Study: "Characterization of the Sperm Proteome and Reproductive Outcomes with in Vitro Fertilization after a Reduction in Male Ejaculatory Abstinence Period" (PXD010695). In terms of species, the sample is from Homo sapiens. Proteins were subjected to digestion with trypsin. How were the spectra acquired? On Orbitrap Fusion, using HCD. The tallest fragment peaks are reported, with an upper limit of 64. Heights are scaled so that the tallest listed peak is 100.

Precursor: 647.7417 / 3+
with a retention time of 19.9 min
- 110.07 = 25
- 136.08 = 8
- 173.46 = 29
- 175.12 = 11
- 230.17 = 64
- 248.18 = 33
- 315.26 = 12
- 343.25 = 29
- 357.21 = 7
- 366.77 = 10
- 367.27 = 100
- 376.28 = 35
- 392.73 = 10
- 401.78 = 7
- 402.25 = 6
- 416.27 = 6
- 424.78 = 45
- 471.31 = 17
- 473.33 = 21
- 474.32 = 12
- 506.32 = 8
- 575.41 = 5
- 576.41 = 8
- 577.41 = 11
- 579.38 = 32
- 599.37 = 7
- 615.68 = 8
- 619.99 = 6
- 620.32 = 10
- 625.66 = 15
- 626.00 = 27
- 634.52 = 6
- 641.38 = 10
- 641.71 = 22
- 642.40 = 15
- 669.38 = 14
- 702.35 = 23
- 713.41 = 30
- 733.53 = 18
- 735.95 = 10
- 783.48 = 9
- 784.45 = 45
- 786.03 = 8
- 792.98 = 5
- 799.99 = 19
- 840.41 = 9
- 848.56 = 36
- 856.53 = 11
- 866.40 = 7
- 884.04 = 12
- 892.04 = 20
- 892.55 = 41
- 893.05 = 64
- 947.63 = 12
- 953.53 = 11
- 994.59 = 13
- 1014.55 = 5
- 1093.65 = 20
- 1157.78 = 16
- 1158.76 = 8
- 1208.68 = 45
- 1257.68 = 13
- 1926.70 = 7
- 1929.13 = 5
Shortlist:
- [+229.1629]-IQGANAPLVN[+0.9840]K[+229.1629]K[+229.1629] (near certain, 99%)
Molecular formula: C79[13C]12H156N19[15N]3O23
Share of listed intensity explained: 52%
Bonds covered: 9 of 11
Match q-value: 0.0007
Observed mass: 1940.203 Da
Residues the ladder does not order: G3-A4, P7-L8
Labelled peaks: y1 at 376.28 | y2 at 733.53 | y2^2+ at 367.27 | y3 at 848.56 | y3^2+ at 424.78 | y4 at 947.63 | y4^2+ at 474.32 | y6 at 1157.78 | y6^2+ at 579.38 | y10^2+ at 735.95 | y11^2+ at 799.99 | b1 at 343.25 | b2 at 471.31 | b4 at 599.37 | b5 at 713.41 | b6 at 784.45 | b8 at 994.59 | b9 at 1093.65 | b10 at 1208.68 | b11^2+ at 783.48 | y3-NH3^2+ at 416.27 | a1 at 315.26 | cleaved tag at 230.17